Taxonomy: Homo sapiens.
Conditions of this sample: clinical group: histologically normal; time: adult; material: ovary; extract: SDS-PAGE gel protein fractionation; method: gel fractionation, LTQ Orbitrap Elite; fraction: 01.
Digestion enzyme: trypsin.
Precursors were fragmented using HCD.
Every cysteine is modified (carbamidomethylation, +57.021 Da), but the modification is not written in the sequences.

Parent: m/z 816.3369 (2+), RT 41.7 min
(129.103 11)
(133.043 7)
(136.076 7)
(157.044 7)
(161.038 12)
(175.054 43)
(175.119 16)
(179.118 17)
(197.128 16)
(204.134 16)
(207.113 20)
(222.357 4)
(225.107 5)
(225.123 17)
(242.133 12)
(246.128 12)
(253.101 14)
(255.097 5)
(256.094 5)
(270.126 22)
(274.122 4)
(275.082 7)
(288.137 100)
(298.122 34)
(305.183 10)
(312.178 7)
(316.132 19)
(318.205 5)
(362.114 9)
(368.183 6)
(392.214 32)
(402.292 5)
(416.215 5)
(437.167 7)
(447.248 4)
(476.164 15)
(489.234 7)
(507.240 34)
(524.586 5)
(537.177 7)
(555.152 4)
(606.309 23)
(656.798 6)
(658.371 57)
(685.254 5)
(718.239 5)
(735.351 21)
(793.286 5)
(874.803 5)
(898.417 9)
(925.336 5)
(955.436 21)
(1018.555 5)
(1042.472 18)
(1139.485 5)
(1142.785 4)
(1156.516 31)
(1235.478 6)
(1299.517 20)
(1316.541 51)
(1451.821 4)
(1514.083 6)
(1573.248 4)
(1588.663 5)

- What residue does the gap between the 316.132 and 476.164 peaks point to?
  Subtraction gives 160.032, which matches the residue mass of cysteine (C) with carbamidomethylation (160.031).

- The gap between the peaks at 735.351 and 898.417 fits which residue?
  Measured gap 163.066 versus residue mass 163.063: a match to tyrosine (Y).

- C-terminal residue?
  Lysine, symbol K.

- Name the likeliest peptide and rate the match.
  (ac)-CICNSGYEVDSTGK
Confidence in the match: very strong
Close rivals: none

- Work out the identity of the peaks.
    204.134 y(2)
  305.183 y(3)
  392.214 y(4)
  507.240 y(5)
  606.309 y(6)
  735.351 y(7)
  368.183 y(7)²⁺
  898.417 y(8)
  955.436 y(9)
  1042.472 y(10)
  1156.516 y(11)
  1316.541 y(12)
  316.132 b(2)
  476.164 b(3)
  129.103 y(1)-H2O
  489.234 y(5)-H2O
  1139.485 y(11)-NH3
  1299.517 y(12)-NH3
  298.122 b(2)-H2O
  175.054 a(1)
  288.137 a(2)
  246.128 internal IC-CO
  274.122 internal IC
  275.082 internal CN
  362.114 internal CNS
  437.167 internal SGYE
  133.043 imm(C(cam))
  136.076 imm(Y)

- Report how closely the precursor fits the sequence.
  The calculated value is m/z 816.3374, and the resulting error is -0.7 ppm.

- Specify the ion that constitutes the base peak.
  The peak at m/z 288.137 is a(2): the first 2 residues (CI), charge 1+, minus CO.

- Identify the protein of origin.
  Fibrillin-1 (FBN1, P35555), residues 748 to 761.

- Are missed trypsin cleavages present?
  Missed sites: 0.